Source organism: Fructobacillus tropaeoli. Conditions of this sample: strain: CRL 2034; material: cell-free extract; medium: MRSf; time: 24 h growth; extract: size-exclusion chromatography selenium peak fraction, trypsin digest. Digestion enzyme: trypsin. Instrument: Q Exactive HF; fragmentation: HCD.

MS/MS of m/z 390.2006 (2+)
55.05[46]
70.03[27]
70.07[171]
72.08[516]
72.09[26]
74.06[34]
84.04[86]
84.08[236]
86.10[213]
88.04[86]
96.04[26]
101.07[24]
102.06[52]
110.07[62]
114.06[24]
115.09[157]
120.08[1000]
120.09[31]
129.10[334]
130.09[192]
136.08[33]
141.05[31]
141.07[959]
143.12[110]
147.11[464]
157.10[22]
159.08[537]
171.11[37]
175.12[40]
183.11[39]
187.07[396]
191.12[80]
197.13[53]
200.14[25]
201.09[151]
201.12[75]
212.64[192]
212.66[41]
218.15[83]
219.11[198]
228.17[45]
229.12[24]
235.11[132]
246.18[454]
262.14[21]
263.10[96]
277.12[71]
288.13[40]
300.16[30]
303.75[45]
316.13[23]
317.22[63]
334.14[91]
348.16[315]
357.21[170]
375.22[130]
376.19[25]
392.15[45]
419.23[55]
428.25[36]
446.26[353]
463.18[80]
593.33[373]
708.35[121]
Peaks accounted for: 147.11 -> y1 +K, 246.18 -> y2 +V, 375.22 -> y3 +E, 446.26 -> y4 +A, 593.33 -> y5 +F, 708.35 -> y6 +D, 187.07 -> b2 +AD, 334.14 -> b3 +F, 129.10 -> y1-H2O, 130.09 -> y1-NH3, 228.17 -> y2-H2O, 357.21 -> y3-H2O, 428.25 -> y4-H2O, 316.13 -> b3-H2O, 159.08 -> a2, 191.12 -> int(FA-CO), 201.09 -> int(AE), 201.12 -> int(EV-CO), 219.11 -> int(FA), 229.12 -> int(EV), 235.11 -> int(DF-CO), 263.10 -> int(DF), 300.16 -> int(AEV), 348.16 -> int(FAE), 463.18 -> int(DFAE), 72.08 -> immonium V, 84.04 -> immonium E-H2O, 84.08 -> immonium K-NH3, 88.04 -> immonium D, 102.06 -> immonium E, 120.08 -> immonium F
Peptide matches:
1. ADFAEVK (almost certain)
Mods: none; Molecular formula: C35H54N8O12; Calculated mass: 778.3861 Da; Error: +0.7 ppm; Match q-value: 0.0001; From protein: Methyl-accepting chemotaxis protein (FTRO_0060570, A0A3F3H0D2); Taxon: Fructobacillus tropaeoli